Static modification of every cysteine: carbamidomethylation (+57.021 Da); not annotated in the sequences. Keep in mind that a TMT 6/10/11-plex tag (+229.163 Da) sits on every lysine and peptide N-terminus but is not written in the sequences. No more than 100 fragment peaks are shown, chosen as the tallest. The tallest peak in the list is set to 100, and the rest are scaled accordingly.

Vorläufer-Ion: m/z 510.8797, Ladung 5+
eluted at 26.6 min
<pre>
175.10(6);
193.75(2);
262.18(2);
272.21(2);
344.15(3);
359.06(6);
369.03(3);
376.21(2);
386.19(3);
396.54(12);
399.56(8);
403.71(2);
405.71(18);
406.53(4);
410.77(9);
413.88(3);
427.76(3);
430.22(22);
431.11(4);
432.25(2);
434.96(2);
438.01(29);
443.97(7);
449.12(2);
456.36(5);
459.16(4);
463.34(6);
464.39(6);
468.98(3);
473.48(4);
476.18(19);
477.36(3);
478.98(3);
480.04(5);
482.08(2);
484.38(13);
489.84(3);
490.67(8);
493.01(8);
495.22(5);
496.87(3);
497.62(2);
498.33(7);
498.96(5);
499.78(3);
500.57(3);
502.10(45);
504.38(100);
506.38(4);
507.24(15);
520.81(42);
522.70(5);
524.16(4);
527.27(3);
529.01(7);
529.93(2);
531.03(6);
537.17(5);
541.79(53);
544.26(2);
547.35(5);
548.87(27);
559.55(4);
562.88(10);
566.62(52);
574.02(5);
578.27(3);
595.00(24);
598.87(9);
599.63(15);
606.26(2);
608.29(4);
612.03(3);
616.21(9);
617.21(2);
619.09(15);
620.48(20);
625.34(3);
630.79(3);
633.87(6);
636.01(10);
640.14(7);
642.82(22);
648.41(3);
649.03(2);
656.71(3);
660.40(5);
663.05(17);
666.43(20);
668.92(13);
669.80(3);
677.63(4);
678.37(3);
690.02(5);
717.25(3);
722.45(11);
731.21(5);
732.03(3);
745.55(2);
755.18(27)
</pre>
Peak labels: y1 = 175.10 | b1 = 386.19 | y4 = 430.22 | y4 isotope = 431.11 | b11(3+) = 438.01 | y14(3+) = 504.38 | b9(2+) = 520.81 | y11(2+) = 562.88 | y16(3+) = 566.62 | b10(2+) = 598.87 | y6 = 616.21 | y6 isotope = 617.21 | y18(3+) = 619.09 | y12(2+) = 620.48 | b4 = 625.34 | y19(3+) = 642.82
Sequences that fit:
  RPAAAASADRDDRGPPTSVAALR	confident
Molecular formula: C103[13C]4H181N36[15N]O35
Calculated mass: 2549.3625 Da
Error: -0.2 ppm
Intensity explained: 36%
Cleavages seen: 11 of 22
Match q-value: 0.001
From protein: Breakpoint cluster region protein (Bcr, Q6PAJ1)
Protein positions: 133-155
Observed mass: 2549.362 Da
Residues the ladder does not order: P2-A4, A6-S7, A8-D9, R13-T17, S18-V19, A20-L22

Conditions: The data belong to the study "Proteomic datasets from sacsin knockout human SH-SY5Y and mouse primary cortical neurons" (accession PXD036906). Sample from Mus musculus. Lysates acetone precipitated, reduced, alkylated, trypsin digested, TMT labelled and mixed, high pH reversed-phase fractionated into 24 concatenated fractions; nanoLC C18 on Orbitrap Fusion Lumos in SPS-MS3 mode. The protease here was trypsin. Precursors were fragmented using CID. Fragment tolerance: 0.5 m/z.